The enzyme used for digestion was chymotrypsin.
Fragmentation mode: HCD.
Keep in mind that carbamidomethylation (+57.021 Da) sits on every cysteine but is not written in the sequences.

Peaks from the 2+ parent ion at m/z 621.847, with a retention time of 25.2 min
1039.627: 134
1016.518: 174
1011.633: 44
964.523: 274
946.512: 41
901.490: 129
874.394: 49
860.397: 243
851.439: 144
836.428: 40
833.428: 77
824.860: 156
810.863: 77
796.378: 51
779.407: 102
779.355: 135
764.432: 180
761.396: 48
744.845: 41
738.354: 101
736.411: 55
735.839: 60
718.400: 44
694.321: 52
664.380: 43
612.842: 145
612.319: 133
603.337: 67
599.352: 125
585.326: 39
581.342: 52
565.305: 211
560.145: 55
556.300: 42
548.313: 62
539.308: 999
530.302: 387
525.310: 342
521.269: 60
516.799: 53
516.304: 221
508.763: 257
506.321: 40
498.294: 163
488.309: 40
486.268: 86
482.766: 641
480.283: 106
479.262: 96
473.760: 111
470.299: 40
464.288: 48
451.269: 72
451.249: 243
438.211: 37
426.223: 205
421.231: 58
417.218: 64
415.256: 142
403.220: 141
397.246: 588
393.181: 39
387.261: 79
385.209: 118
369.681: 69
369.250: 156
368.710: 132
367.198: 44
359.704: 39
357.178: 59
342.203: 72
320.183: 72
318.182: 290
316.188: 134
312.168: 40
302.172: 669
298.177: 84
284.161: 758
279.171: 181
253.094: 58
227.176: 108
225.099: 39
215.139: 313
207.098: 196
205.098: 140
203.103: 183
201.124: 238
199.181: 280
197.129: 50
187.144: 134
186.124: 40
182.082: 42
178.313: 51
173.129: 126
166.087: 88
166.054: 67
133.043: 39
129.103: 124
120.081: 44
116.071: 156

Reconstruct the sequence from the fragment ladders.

The 2+ precursor at m/z 621.847 corresponds to a neutral mass of 1241.679 Da.

Starting from water plus a proton (19.018), the y series reads from the C-terminus:
y1 166.087: +147.069 = F
y2 279.171: +113.084 = L/I
y4 464.288: +185.117 = a gap (could be G + K, in either order)
y(n) 764.432: +300.144 = an unresolved gap
y(n) 901.490: +137.058 = H
y(n) 1016.518: +115.028 = D
Last y -> MH+ (whole peptide): 226.17 = possibly L/I + L/I

Here is the b series, read from the N-terminus and starting from a proton (1.007):
b2 227.176: +226.169 = possibly L/I + L/I
b3 342.203: +115.027 = D
b4 479.262: +137.059 = H
b6 664.380: +185.118 = a gap (could be G + K, in either order)
b7 779.407: +115.027 = D
b8 836.428: +57.021 = G
b9 964.523: +128.095 = K
MH+ less water exceeds the last b ion by 260.15, corresponding to a gap (could be F + L/I, in either order)

Putting the steps together: (226.169 Da)DH(185.118 Da)DGKLF. This is not a full sequence. Leu and Ile weigh the same, so both are written L.

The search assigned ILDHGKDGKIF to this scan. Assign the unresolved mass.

The gap of 226.169 is IL, calculated 226.168.
The gap of 185.118 is GK, calculated 185.116.
The peptide's calculated mass is 1241.677 Da.

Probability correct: 99%
Fragment matches: 120.081: Imm-F, 166.087: y1, 199.181: a2, 227.176: b2, 279.171: y2, 342.203: b3, 438.211: internal-DHGK, 451.249: y8²⁺, 451.269: a4, 464.288: y4, 473.760: b9-H2O²⁺, 479.262: b4, 482.766: b9²⁺, 508.763: y9²⁺, 530.302: b10-H2O²⁺, 539.308: b10²⁺, 556.300: y10-H2O²⁺, 565.305: y10²⁺, 612.842: precursor-H2O²⁺, 664.380: b6, 761.396: b7-H2O, 764.432: y7, 779.407: b7, 836.428: b8, 901.490: y8, 946.512: b9-H2O, 964.523: b9, 1016.518: y9